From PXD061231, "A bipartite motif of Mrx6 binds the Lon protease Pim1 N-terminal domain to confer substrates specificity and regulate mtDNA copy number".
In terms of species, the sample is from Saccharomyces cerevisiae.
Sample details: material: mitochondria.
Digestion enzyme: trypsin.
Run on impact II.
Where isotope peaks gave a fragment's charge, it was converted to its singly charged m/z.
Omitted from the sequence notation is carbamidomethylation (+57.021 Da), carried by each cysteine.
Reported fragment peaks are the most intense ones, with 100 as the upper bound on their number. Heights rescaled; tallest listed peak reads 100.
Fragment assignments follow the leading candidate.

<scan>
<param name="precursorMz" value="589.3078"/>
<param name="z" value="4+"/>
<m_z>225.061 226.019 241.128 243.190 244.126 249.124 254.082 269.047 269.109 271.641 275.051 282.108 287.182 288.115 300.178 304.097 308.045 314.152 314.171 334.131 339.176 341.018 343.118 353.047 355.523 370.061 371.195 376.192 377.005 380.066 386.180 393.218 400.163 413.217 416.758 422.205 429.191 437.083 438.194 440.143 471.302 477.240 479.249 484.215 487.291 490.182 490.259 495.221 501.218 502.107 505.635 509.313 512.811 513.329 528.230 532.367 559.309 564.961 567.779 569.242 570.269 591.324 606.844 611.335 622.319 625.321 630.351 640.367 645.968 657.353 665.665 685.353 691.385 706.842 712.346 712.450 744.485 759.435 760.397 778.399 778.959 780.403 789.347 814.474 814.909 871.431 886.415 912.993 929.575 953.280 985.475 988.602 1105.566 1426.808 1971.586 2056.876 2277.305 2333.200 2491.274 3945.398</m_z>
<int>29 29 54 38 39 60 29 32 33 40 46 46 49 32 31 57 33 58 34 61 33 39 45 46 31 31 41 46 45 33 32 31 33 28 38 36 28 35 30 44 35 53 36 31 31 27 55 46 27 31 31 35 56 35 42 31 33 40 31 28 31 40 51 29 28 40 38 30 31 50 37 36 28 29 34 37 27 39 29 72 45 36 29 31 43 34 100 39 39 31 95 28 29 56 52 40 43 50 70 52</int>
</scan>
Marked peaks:
376.19,y3
386.18,b6-H2O^2
477.24,y4
685.35,y12^2
760.40,y7-H2O
778.40,y7
789.35,b6
886.42,b7
912.99,y16-NH3^2
985.48,b8
Top hit: IM[Oxidation]DHIYPVYTTILSTLTNSR (0.85); or another sequence or form (0.15)
Modifications: oxidation on M2; Calculated mass: 2353.1988 Da; Bond coverage: 6 of 19; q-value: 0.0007; From protein: MIOREX complex component 6 (MRX6, P48564); Residues: 395-414